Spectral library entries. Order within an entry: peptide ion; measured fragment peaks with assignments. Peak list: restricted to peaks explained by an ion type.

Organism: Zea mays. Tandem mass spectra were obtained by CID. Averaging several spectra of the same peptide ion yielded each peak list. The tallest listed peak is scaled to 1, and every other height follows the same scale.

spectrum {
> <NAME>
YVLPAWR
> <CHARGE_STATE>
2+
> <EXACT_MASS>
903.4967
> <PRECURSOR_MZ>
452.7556
m/z, Height, assignment
529.279, 1.000, y4
642.364, 0.857, y5
643.359, 0.441, y5 isotope
263.134, 0.233, b2
512.251, 0.167, y4-17
432.224, 0.166, y3
235.141, 0.121, a2
741.427, 0.100, y6
282.173, 0.096, internal LPA
321.680, 0.070, y5(2+)
343.182, 0.056, y2-18
361.194, 0.043, y2
344.162, 0.042, y2-17
}
Assignment confidence: very high

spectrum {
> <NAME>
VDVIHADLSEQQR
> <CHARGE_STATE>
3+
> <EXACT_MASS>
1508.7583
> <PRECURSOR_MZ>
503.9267
m/z, Height, assignment
705.844, 1.000, y12(2+)
946.450, 0.771, y8
542.254, 0.557, y9(2+)
560.268, 0.386, y4
875.408, 0.386, y7
647.298, 0.377, y5
648.320, 0.359, y11(2+)
696.842, 0.272, y12-18(2+)
431.232, 0.229, y3
1083.501, 0.227, y9
697.332, 0.216, y12-17(2+)
598.795, 0.215, y10(2+)
876.398, 0.207, y7 isotope
750.363, 0.174, b7
590.284, 0.148, y10-17(2+)
533.248, 0.146, y9-18(2+)
760.387, 0.142, y6
932.472, 0.129, b9-18
543.243, 0.128, y4-17
465.236, 0.125, internal DVIH
863.456, 0.111, b8
635.338, 0.105, b6
629.299, 0.100, y5-18
950.481, 0.071, b9
322.178, 0.065, internal IHA
732.360, 0.056, b7-18
}
Assignment confidence: very high

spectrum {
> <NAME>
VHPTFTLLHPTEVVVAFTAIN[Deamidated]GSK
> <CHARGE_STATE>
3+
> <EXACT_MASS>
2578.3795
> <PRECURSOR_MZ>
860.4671
m/z, Height, assignment
1172.119, 1.000, y22(2+)
838.422, 0.280, y8
406.188, 0.237, y4
1008.526, 0.233, y10
909.457, 0.232, y9
237.132, 0.220, b2
871.974, 0.197, b16(2+) isotope
519.268, 0.176, y5
767.401, 0.133, y15(2+)
1163.119, 0.133, y22-18(2+)
827.435, 0.133, y23(3+)
871.467, 0.123, b16(2+)
736.889, 0.118, b13(2+)
524.286, 0.112, b9(2+) isotope
691.349, 0.111, y7
673.388, 0.100, internal PTFTLL
622.835, 0.095, b11(2+)
523.787, 0.092, b9(2+)
737.401, 0.087, b13(2+) isotope
209.137, 0.080, a2
526.284, 0.078, internal PTEVV
1046.563, 0.076, b9
1107.594, 0.076, y11
683.343, 0.068, b6
}
Assignment confidence: very high

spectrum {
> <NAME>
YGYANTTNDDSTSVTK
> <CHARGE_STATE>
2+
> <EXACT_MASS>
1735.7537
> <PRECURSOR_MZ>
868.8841
m/z, Height, assignment
1067.470, 1.000, y10
966.424, 0.895, y9
859.868, 0.812, prec-18(2+)
1168.519, 0.740, y11
852.377, 0.670, y8
455.186, 0.553, b4
384.152, 0.522, b3
569.224, 0.506, b5
653.252, 0.493, b6-17
1282.555, 0.484, y12
737.357, 0.481, y7
670.277, 0.478, b6
541.234, 0.462, a5
427.190, 0.435, a4
570.237, 0.364, b5 isotope
758.832, 0.363, y14(2+)
552.201, 0.325, b5-17
622.328, 0.309, y6
642.278, 0.296, a6
1353.592, 0.293, y13
434.256, 0.270, y4
787.342, 0.263, y15(2+)
1000.386, 0.242, b9
248.155, 0.189, y2
753.315, 0.188, b7-18
885.359, 0.164, b8
}
Assignment confidence: very high

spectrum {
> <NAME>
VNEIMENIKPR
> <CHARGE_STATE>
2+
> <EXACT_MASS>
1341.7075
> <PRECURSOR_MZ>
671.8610
m/z, Height, assignment
887.465, 1.000, y7
343.155, 0.553, b3
756.421, 0.505, y6
1000.549, 0.496, y8
622.321, 0.240, y10(2+)
1129.592, 0.196, y9
272.165, 0.152, y2
400.270, 0.148, y3
456.237, 0.131, b4
983.511, 0.111, y8-17
663.339, 0.106, prec-17(2+)
444.238, 0.105, y7(2+)
565.302, 0.089, y9(2+)
627.381, 0.086, y5
739.424, 0.080, y6-17
513.339, 0.076, y4
1226.610, 0.072, y10-17
273.164, 0.069, y2 isotope
315.154, 0.060, a3
556.297, 0.056, y9-18(2+)
870.434, 0.056, y7-17
439.211, 0.051, b4-17
383.229, 0.045, y3-17
613.814, 0.043, y10-17(2+)
587.280, 0.042, b5
326.125, 0.040, b3-17
378.712, 0.040, y6(2+)
}
Assignment confidence: very high